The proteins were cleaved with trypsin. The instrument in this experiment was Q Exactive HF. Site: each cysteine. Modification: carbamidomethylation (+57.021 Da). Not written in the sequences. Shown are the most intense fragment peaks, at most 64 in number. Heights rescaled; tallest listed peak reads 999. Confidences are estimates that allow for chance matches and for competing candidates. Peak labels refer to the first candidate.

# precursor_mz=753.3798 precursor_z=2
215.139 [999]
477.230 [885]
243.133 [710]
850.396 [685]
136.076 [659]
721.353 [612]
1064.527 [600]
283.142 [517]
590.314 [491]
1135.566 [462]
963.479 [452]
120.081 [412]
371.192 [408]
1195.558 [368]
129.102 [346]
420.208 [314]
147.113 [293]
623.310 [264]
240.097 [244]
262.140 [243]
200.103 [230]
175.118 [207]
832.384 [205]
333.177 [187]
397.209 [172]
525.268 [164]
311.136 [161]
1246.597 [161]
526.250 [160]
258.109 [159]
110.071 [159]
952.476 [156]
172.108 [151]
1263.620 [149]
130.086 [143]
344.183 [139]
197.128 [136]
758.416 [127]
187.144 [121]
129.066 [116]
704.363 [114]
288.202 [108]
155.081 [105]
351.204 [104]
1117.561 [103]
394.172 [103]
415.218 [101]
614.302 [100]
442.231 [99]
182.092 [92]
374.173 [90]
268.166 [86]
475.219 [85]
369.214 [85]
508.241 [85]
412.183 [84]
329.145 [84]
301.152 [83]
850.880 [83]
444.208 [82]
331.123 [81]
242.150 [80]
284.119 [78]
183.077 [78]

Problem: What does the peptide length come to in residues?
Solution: Residues: 14.

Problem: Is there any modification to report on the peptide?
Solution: The answer is no.

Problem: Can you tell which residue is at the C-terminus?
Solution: K, lysine.

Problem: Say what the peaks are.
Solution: 147.11 (y1 +K); 262.14 (y2 +D); 333.18 (y3 +A); 420.21 (y4 +S); 477.23 (y5 +G); 590.31 (y6 +L); 721.35 (y7 +M); 850.40 (y8 +E); 963.48 (y9 +L); 1064.53 (y10 +T); 1135.57 (y11 +A); 1263.62 (y12 +Q); 243.13 (b2 +LE); 371.19 (b3 +Q); 442.23 (b4 +A); 129.10 (y1-18); 130.09 (y1-17); 832.38 (y8-18); 1117.56 (y11-18); 1246.60 (y12-17); 623.31 (y12-18(2+)); 525.27 (b5-18); 526.25 (b5-17); 215.14 (a2); 172.11 (internal QA-28); 200.10 (internal QA); 240.10 (internal EQ-18); 258.11 (internal EQ); 301.15 (internal QAT); 311.14 (internal EQA-18); 329.15 (internal EQA); 331.12 (internal GSAD); 344.18 (internal TLE); 374.17 (internal LEM); 415.22 (internal ATLE); 475.22 (internal TLEM)

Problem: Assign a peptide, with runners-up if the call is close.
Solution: LEQATLEMLGSADK (high)

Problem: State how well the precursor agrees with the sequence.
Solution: The m/z calculates to 753.3794, so the error is +0.5 ppm.